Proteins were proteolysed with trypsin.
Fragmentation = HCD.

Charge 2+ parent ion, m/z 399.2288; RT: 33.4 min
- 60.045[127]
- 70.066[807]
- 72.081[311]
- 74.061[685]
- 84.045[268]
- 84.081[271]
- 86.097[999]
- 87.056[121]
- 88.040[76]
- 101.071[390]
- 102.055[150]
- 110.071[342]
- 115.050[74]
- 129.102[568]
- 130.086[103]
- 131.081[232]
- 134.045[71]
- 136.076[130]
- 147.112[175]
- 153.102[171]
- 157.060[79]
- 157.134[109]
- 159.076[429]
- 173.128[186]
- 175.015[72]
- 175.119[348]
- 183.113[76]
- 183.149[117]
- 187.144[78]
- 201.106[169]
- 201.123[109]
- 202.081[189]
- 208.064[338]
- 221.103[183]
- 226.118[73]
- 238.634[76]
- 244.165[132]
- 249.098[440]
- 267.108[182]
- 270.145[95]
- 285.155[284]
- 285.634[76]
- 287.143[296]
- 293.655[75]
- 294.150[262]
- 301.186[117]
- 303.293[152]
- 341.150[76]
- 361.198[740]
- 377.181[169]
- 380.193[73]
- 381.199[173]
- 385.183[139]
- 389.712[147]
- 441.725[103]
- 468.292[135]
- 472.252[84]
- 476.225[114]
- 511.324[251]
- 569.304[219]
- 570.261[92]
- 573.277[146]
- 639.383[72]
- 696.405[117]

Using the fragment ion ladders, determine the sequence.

The precursor, m/z 399.2288 with charge state 2+, has neutral mass 796.443 Da.

The y series goes from the C-terminus, and its starting value is water plus a proton (19.018):
y1 147.112: +128.094 = K
y2 244.165: +97.053 = P
y3 301.186: +57.021 = G
y5 511.324: +210.138 = a gap (could be L/I + P, in either order)
y6 639.383: +128.059 = Q
y7 696.405: +57.022 = G
MH+ - last y ion: 101.05 = T

Putting the steps together: TGQ[gap 210.138]GPK. This is not a full sequence.

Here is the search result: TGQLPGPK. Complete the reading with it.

210.138 Da is LP, whose residues add up to 210.137.
Whole peptide: calculated 796.444 Da, measured 796.443.

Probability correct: 0.99
Explained peaks: y1 (147.112), y2 (244.165), y3 (301.186), y5 (511.324), y6 (639.383), y7 (696.405), b2 (159.076), y1-H2O (129.102), y1-NH3 (130.086), a1 (74.061), a2 (131.081), Imm-P (70.066), Imm-Q-NH3 (84.045), Imm-K-NH3 (84.081), Imm-L/I (86.097), Imm-Q (101.071)